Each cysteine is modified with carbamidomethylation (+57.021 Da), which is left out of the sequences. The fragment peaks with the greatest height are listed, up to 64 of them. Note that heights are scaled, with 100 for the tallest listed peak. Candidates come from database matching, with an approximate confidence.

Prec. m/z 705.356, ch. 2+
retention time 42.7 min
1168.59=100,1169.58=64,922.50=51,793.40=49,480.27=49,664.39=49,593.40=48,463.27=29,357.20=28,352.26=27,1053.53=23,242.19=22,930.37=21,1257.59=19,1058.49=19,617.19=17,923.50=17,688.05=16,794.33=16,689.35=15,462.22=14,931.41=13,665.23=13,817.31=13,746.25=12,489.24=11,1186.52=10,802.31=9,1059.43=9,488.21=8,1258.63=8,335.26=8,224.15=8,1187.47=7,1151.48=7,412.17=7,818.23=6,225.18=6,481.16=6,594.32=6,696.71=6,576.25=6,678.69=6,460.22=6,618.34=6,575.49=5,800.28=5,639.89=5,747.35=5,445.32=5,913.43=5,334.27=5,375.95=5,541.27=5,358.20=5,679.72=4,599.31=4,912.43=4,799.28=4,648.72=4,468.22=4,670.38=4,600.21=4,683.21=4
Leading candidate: LQDMEEALQQAK(+6.02), 99%
PTMs: a heavy SILAC label on K12; Elemental formula: C52[13C]6H98N16O22S; Explained intensity: 86%; Bonds covered: 11 of 11; Source protein: Keratin, type II cytoskeletal 1b (Krt77, Q6IFZ6); Location: 431-442; Organism: Mus musculus; Residues the ladder does not order: none
Fragment ions:
y3+: 352.26
y4+: 480.27
y5+: 593.40
y6+: 664.39
y7+: 793.40
y8+: 922.50
y9+: 1053.53
y10+: 1168.59
y11++: 648.72
b2+: 242.19
b3+: 357.20
b4+: 488.21
b5+: 617.19
b6+: 746.25
b7+: 817.31
b8+: 930.37
b9+: 1058.49
b10+: 1186.52
b11+: 1257.59
y3-H2O+: 334.27
y3-NH3+: 335.26
y4-NH3+: 463.27
y10-NH3+: 1151.48
b5-H2O+: 599.31
b7-H2O+: 799.28
b7-NH3+: 800.28
b8-H2O+: 912.43
b8-NH3+: 913.43
a4+: 460.22
y4-H2O+ or y8++: 462.22
b3+ M+1: 358.20
y4+ M+1: 481.16
y5+ M+1: 594.32
b5+ M+1: 618.34
y6+ M+1: 665.23
b6+ M+1: 747.35
y7+ M+1: 794.33
b7+ M+1: 818.23
y8+ M+1: 923.50
b8+ M+1: 931.41
b9+ M+1: 1059.43
y10+ M+1: 1169.58
b10+ M+1: 1187.47
b11+ M+1: 1258.63

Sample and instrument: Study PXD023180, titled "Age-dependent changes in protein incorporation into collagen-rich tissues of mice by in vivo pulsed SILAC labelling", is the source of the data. The biological source of the sample is Mus musculus. Cleavage enzyme: trypsin. Fragmentation = CID. Expect fragment mass errors of up to 0.5 m/z.